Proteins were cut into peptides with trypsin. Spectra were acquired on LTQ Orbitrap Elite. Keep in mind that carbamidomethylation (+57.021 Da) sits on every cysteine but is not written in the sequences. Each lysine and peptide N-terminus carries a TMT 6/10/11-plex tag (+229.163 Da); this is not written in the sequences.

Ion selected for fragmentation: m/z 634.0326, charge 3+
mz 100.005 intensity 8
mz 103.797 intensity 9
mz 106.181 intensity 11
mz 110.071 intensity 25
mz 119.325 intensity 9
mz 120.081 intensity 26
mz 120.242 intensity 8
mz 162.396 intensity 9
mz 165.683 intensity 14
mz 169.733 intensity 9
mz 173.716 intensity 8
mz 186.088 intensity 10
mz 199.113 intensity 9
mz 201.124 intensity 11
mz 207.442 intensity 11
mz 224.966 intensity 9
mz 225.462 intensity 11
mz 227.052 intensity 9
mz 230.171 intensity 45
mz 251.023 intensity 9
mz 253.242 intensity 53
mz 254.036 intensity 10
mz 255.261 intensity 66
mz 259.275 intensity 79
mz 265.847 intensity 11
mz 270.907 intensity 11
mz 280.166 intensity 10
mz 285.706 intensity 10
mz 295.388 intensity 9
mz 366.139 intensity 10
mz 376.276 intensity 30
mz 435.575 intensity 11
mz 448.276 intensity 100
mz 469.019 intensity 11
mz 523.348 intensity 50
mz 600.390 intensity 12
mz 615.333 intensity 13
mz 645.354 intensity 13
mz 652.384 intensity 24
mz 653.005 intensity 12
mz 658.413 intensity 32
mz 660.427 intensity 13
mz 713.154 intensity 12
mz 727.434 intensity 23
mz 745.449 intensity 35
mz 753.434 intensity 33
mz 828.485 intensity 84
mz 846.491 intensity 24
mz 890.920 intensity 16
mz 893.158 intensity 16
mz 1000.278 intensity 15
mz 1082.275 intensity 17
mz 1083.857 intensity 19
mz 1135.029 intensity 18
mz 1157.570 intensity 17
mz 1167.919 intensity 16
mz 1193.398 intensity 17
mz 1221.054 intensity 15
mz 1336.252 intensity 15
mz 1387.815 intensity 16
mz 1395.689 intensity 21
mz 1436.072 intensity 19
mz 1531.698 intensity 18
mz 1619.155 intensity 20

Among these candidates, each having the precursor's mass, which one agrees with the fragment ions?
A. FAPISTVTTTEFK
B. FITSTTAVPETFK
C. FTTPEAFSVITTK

FAPISTVTTTEFK, labeled A. Compare the matched b and y ions: 8 for A, 3 for B and 1 for C.

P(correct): 99%
Labelled peaks: imm. F = 120.081, cleaved tag = 230.171, y1 = 376.276, b2 = 448.276, y2 = 523.348, y3 = 652.384, b4 = 658.413, b5-H2O = 727.434, b5 = 745.449, y4 = 753.434, b6-H2O = 828.485, b6 = 846.491